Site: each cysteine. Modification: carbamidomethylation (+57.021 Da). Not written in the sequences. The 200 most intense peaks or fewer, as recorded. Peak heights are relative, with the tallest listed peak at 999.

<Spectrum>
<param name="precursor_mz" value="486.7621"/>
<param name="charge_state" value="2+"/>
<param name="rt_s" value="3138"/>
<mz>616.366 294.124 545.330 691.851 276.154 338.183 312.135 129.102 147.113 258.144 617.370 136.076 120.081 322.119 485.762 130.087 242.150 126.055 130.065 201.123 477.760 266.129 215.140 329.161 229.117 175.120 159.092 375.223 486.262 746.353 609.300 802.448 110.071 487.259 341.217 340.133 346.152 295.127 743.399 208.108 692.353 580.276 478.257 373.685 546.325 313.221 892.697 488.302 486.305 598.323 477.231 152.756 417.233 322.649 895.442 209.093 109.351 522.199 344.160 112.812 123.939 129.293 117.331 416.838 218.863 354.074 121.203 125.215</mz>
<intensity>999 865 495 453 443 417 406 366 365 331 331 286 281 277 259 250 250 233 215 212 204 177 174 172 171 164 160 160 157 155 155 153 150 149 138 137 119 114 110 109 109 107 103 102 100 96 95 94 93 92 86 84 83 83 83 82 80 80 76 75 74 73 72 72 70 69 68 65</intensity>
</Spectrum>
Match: (+42.01)-QWAGLVEK
Assignment confidence: secure
PTMs: acetylation on the N-terminus
Matched intensity: 39%
Source protein: Apolipoprotein E (APOE, P02649)
Location: 293-300
Organism: Homo sapiens
Neutral mass: 971.510 Da
Residues whose order the peaks leave open: G4-L5
Marked peaks:
129.102  y1-H2O
130.087  y1-NH3
147.113  y1
159.092  Imm-W
242.150  int AGL
258.144  y2-H2O
276.154  y2
329.161  a2
340.133  b2-NH3
341.217  int AGLV
375.223  y3
477.760  prec-H2O++
478.257  prec-H2O++ 13C
545.330  y5
616.366  y6
617.370  y6 13C
802.448  y7

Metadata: The sample was taken from Homo sapiens. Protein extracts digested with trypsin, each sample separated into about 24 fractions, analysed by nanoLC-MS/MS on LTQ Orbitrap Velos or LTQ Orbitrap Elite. Cleaved with trypsin. MS/MS fragmentation: HCD.